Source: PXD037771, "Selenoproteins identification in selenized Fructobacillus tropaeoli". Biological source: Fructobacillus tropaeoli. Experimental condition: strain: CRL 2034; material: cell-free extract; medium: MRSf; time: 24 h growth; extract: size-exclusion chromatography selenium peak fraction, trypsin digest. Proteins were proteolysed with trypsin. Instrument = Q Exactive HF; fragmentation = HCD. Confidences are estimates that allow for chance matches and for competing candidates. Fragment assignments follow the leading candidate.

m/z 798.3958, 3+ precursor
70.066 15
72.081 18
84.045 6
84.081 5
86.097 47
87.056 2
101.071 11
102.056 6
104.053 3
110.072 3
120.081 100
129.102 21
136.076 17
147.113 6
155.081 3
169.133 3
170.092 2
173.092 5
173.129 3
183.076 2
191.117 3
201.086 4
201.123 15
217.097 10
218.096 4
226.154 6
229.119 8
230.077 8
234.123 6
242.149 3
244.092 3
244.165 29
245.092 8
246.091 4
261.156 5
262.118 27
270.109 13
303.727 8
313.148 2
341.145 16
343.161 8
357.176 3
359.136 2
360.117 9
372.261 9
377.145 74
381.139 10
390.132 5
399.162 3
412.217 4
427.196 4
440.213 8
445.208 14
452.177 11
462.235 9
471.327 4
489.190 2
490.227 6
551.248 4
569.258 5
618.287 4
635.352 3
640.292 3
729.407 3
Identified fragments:
| m/z | ion |
|---|---|
| 147.11 | y_1+ |
| 244.17 | y_2+ |
| 372.26 | y_3+ |
| 471.33 | y_4+ |
| 729.41 | y_6+ |
| 262.12 | b_2+ |
| 377.15 | b_3+ |
| 490.23 | b_4+ |
| 618.29 | b_5+ |
| 129.10 | y_1-H2O+ |
| 226.15 | y_2-H2O+ |
| 245.09 | b_2-NH3+ |
| 359.14 | b_3-H2O+ |
| 360.12 | b_3-NH3+ |
| 234.12 | a_2+ |
| 462.24 | a_4+ |
| 155.08 | internal PG |
| 173.09 | internal EA-CO |
| 183.08 | internal EA-H2O |
| 201.09 | internal EA |
| 201.12 | internal DI-CO |
| 229.12 | internal DI |
| 230.08 | internal ND |
| 242.15 | internal IQ |
| 244.09 | internal GDA |
| 270.11 | internal PGD |
| 341.15 | internal PGDA |
| 343.16 | internal NDI |
| 357.18 | internal DIQ |
| 390.13 | internal MEE |
| 440.21 | internal PGDAV |
| 569.26 | internal PGDAVE |
| 70.07 | P immonium |
| 72.08 | V immonium |
| 84.05 | E-H2O immonium |
| 84.08 | K-NH3 immonium |
| 86.10 | L/I immonium |
| 87.06 | N immonium |
| 101.07 | Q immonium |
| 102.06 | E immonium |
| 104.05 | M immonium |
| 120.08 | F immonium |
| 136.08 | Y immonium |
Rank 1: FNDIQPGDAVEAYIMEEVKPK
Estimated confidence: 90%
Monoisotopic mass: 2392.1621 Da; Mass error: +1.5 ppm; Matched intensity: 84%; Bonds covered: 9 of 20; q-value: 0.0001; Organism: Fructobacillus tropaeoli